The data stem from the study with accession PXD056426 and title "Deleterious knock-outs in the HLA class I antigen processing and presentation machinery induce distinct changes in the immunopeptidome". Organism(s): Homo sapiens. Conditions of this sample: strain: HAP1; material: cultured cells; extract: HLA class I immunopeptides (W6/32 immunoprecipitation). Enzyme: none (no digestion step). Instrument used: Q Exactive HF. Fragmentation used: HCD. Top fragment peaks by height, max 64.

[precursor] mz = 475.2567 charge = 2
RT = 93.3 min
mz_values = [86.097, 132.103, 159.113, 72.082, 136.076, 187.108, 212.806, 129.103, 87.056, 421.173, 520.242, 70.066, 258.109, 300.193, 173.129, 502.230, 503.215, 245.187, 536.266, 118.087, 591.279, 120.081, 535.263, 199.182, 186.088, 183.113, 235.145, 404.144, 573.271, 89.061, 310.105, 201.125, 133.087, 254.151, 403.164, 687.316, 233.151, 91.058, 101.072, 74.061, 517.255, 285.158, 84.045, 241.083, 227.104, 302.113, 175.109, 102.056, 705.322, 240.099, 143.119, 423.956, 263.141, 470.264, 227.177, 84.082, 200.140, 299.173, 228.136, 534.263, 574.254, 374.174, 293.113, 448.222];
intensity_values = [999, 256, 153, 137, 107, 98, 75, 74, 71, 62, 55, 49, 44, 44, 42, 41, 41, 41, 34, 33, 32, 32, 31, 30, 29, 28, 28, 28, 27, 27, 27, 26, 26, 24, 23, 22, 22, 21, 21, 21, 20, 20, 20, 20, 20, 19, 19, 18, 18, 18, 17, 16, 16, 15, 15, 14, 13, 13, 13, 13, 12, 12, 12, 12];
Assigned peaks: 132.103 [y1], 245.187 [y2], 258.109 [b2], 421.173 [b3], 520.242 [b4], 591.279 [b5], 705.322 [b6], 227.177 [y2-H2O], 240.099 [b2-H2O], 241.083 [b2-NH3], 403.164 [b3-H2O], 404.144 [b3-NH3], 502.230 [b4-H2O], 503.215 [b4-NH3], 573.271 [b5-H2O], 574.254 [b5-NH3], 687.316 [b6-H2O], 101.072 [a1], 186.088 [AN internal], 200.140 [NL-CO internal], 228.136 [NL internal], 235.145 [YV-CO internal], 263.141 [YV internal], 285.158 [VAN internal], 293.113 [EY internal], 299.173 [ANL internal], 448.222 [YVAN internal], 72.082 [imm V], 84.045 [imm E-H2O], 86.097 [imm L/I], 87.056 [imm N], 102.056 [imm E], 136.076 [imm Y]
Sequences that fit:
  QEYVANLL: 0.99
Mods: none; Formula: C43H68N10O14; Intensity explained: 68%; Bond coverage: 6 of 7; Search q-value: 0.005; Protein: Exportin-1 (XPO1, O14980); Protein positions: 975-982; Species: Homo sapiens; Order taken from the database: Q1-E2